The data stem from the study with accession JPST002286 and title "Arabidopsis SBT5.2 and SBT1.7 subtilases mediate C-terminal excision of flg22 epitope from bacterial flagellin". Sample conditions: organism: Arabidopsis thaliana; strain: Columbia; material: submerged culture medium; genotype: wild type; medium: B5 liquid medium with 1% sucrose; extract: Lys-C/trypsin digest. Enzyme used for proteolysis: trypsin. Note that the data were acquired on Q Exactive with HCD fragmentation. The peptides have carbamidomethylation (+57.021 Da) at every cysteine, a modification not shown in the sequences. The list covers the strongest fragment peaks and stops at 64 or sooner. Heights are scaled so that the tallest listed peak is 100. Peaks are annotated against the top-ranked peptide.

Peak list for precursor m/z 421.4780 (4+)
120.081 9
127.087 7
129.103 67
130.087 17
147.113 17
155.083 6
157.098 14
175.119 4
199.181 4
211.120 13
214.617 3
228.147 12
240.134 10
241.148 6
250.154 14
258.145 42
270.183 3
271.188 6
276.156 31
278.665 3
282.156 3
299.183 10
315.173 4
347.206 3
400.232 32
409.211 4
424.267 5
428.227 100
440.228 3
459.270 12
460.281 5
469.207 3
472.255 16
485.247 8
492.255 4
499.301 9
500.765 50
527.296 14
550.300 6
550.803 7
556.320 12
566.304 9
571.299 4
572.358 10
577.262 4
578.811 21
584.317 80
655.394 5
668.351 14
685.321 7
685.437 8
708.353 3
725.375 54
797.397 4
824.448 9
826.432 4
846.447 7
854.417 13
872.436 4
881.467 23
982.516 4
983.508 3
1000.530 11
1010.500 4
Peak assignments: 147.113: y1 +K, 276.156: y2 +E, 577.262: y4 +WD, 846.447: y6 +LR, 472.255: y7^2 +P, 315.173: y7^3, 1000.530: y8 +G, 500.765: y8^2, 550.300: y9^2 +V, 578.811: y10^2 +G, 228.147: b2 +AR, 299.183: b3 +A, 428.227: b4 +E, 214.617: b4^2, 527.296: b5 +V, 584.317: b6 +G, 129.103: y1-18, 130.087: y1-17, 258.145: y2-18, 982.516: y8-18, 492.255: y8-17^2, 211.120: b2-17, 282.156: b3-17, 566.304: b6-18, 271.188: a3, 400.232: a4, 499.301: a5, 556.320: a6, 127.087: int. GP-28, 155.083: int. GP, 157.098: int. VG, 424.267: int. GPLR, 571.299: int. LRWD, 668.351: int. PLRWD, 797.397: int. PLRWDE, 550.803: y9^2 isotope
Peptide: ARAEVGVGPLRWDEK
Assignment confidence: 99%
Modifications: none | Formula: C74H119N23O22 | Calculated mass: 1681.8900 Da | Share of listed intensity explained: 73% | Observed mass: 1681.883 Da | Residues the ladder does not order: A1-R2, L10-R11, W12-D13